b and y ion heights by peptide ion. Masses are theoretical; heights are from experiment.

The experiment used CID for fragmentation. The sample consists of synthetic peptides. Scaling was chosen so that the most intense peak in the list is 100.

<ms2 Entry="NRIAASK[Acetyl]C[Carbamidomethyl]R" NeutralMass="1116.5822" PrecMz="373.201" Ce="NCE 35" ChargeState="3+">
<masses>175.1190 228.1399 253.1312 263.6584 271.1513 296.6472 307.1745 332.1658 335.1496 367.6843 384.2354 392.2272 424.2263 455.2725 472.2426 505.2551 526.3096 592.2872 663.3243</masses>
<heights>1 2 1 3 1 11 4 4 9 100 2 5 1 4 1 4 6 5 1</heights>
<label>"y1" "b4 2+" "y3 2+" "b5 2+" "b2" "y4 2+" "b6 2+" "y5 2+" "y2" "y6 2+" "b3" "b7 2+" "y7 2+" "b4" "b8 2+" "y3" "b5" "y4" "y5"</label>
</ms2>

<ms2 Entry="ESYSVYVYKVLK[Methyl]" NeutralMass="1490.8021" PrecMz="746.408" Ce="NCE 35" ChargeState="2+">
<masses>274.2125 373.2809 380.1452 463.7891 467.1772 501.3759 513.3233 556.8394 566.2457 638.3710 664.4392 666.3477 681.8870 729.3090 763.5076 828.3774 926.5710 1025.6394 1112.6714 1218.6041 1275.7347 1331.6882</masses>
<heights>3 5 1 4 1 6 4 11 2 26 25 1 16 5 26 1 100 21 22 3 4 4</heights>
<label>"y2" "y3" "b3" "y7 2+" "b4" "y4" "y8 2+" "y9 2+" "b5" "y10 2+" "y5" "b11 2+" "y11 2+" "b6" "y6" "b7" "y7" "y8" "y9" "b10" "y10" "b11"</label>
</ms2>

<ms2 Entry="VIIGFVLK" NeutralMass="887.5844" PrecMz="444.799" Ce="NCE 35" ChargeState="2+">
<masses>213.1598 326.2438 338.7232 506.3337 563.3552 676.4392 742.4861 789.5233</masses>
<heights>31 4 1 1 12 100 2 2</heights>
<label>"b2" "b3" "y6 2+" "y4" "y5" "y6" "b7" "y7"</label>
</ms2>

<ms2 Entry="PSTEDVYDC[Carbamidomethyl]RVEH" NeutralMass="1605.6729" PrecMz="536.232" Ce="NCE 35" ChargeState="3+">
<masses>156.0768 185.0921 285.1194 286.1397 350.6634 384.1878 408.1769 415.1823 489.7085 530.2093 539.2427 540.2889 596.7562 612.2535 629.2777 661.2775 700.3195 711.8013 726.3090 755.3174 792.3410 815.3464 907.3680 978.4098</masses>
<heights>6 5 3 1 64 2 4 4 12 3 4 2 20 7 7 27 9 100 42 45 2 9 19 7</heights>
<label>"y1" "b2" "y2" "b3" "y5 2+" "y3" "y6 2+" "b4" "y7 2+" "b5" "y8 2+" "y4" "y9 2+" "b10 2+" "b6" "y10 2+" "y5" "y11 2+" "b12 2+" "y12 2+" "b7" "y6" "b8" "y7"</label>
</ms2>

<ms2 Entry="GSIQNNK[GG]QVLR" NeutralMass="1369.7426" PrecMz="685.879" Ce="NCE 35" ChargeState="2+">
<masses>258.1448 288.2030 379.2376 386.2034 387.2714 436.2591 493.2805 500.2463 515.3300 542.2807 557.3098 598.8228 614.2892 657.3679 757.4679 856.4272 871.5108 984.4857 985.5538 1083.5542 1113.6123 1196.6382</masses>
<heights>9 42 1 7 43 2 3 10 64 2 31 4 65 32 39 20 46 20 100 29 21 40</heights>
<label>"b3" "y2" "y5 2+" "b4" "y3" "y6 2+" "y7 2+" "b5" "y4" "b9 2+" "y8 2+" "b10 2+" "b6" "y10 2+" "y5" "b7" "y6" "b8" "y7" "b9" "y8" "b10"</label>
</ms2>